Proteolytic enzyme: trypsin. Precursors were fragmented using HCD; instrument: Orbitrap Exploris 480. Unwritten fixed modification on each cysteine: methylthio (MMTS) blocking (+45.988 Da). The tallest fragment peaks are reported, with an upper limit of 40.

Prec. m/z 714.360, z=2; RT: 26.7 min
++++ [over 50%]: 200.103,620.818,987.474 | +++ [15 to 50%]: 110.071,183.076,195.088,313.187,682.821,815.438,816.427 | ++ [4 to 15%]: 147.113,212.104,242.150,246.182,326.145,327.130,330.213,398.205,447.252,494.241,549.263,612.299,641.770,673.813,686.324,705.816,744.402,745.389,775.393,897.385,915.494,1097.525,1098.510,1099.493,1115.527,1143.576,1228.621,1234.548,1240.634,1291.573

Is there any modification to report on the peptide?
The answer is no.

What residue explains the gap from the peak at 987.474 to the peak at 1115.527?
The residue matching the gap of 128.053 is glutamine (Q), residue mass 128.059.

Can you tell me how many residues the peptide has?
Residue count: 13.

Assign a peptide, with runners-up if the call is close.
1) AQIQPDEQATQAK - almost certain

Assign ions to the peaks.
- 147.113: y1
- 183.076: b2-NH3
- 200.103: b2
- 242.150: int QI
- 313.187: b3
- 447.252: y4
- 494.241: y9++
- 549.263: y10-H2O++
- 775.393: y7
- 987.474: y9
- 1097.525: y10-H2O
- 1098.510: y10-NH3
- 1115.527: y10
- 1228.621: y11

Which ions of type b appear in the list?
b2 and b3.